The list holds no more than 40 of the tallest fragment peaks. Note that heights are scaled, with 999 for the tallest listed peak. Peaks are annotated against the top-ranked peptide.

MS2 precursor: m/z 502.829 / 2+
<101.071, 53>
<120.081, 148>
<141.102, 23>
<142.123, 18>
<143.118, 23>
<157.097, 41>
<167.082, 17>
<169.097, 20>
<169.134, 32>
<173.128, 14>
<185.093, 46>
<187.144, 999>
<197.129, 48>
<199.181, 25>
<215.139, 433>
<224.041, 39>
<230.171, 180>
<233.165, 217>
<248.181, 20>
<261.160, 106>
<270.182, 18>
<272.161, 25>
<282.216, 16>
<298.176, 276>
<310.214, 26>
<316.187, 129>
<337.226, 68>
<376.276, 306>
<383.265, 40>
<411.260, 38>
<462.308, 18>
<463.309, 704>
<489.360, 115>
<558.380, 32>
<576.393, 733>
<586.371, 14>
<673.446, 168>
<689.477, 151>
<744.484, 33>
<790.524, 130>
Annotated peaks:
- y1 +K(tmt), 376.276
- y2 +S, 463.309
- y3 +I, 576.393
- y4 +L, 689.477
- y5 +T, 790.524
- b2 +TL, 215.139
- b3 +T, 316.187
- y3-18, 558.380
- b2-18, 197.129
- b3-18, 298.176
- b4-18, 411.260
- a2, 187.144
- whole tag, 230.171
Putative IDs:
- TLTLISK(tmt) | 98%
Formula: C43[13C]4H86N9[15N]O13
Calculated monoisotopic mass: 1003.6480 Da
Share of listed intensity explained: 75%
Residues whose order the peaks leave open: T1-L2

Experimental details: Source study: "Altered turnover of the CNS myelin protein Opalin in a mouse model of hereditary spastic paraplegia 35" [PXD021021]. The sample originates from Mus musculus. Sample details: material: brain myelin; mixed conditions: wild type and FA2H knockout at 6, 13 and 17 months. The proteins had been digested by trypsin. The peptides were measured on LTQ Orbitrap Velos. Peaks come from MaxQuant's processed lists, in which most multiply charged fragments are given as 1+.